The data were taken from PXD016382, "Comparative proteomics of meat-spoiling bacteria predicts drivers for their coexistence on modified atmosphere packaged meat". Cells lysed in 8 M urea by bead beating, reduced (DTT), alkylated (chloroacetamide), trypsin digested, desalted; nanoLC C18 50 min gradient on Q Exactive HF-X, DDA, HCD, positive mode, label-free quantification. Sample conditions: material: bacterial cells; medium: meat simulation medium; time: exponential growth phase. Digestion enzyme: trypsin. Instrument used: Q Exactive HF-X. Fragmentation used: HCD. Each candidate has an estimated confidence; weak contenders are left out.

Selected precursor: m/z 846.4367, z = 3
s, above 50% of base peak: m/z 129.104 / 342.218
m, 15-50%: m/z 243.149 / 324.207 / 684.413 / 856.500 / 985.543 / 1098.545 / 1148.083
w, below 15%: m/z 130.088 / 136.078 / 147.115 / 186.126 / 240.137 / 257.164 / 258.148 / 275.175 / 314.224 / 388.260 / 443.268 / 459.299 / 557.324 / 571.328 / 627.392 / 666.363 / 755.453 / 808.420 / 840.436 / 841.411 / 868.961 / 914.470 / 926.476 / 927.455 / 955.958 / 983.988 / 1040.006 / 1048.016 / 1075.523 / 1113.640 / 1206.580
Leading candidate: GGKVTQDDLYESMKETAGPAALQK
Probability: 99%
Alternatives: n/a
Theoretical neutral mass: 2536.2479 Da | Precursor mass error: +15.9 ppm | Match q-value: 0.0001 | Protein match: Foldase protein PrsA (prsA, A0A2R7ZZU4) | Protein positions: 30-53 | Taxon: Carnobacterium divergens | Neutral mass: 2536.288 Da | Residues the ladder does not order: Y10-E11, S12-M13, P19-A20
Labelled peaks: 129.104 [y1-H2O], 130.088 [y1-NH3], 136.078 [imm. Y], 147.115 [y1], 186.126 [GK internal], 240.137 [PAA internal], 243.149 [b3], 257.164 [y2-H2O], 258.148 [y2-NH3], 275.175 [y2], 314.224 [a4], 324.207 [b4-H2O], 342.218 [b4], 388.260 [y3], 443.268 [b5], 459.299 [y4], 557.324 [y11(2+)], 571.328 [b6], 627.392 [y6], 666.363 [y13(2+)], 684.413 [y7], 755.453 [y8], 808.420 [y22(3+)], 840.436 [precursor-H2O(3+)], 841.411 [b15(2+)], 856.500 [y9], 868.961 [y16(2+)], 914.470 [b9], 926.476 [y17(2+)], 927.455 [b17(2+)], 955.958 [b18(2+)], 983.988 [y18(2+)], 985.543 [y10], 1040.006 [b20(2+)], 1048.016 [y19(2+)], 1075.523 [b21(2+)], 1098.545 [y20(2+)], 1113.640 [y11], 1148.083 [y21(2+)], 1206.580 [b11]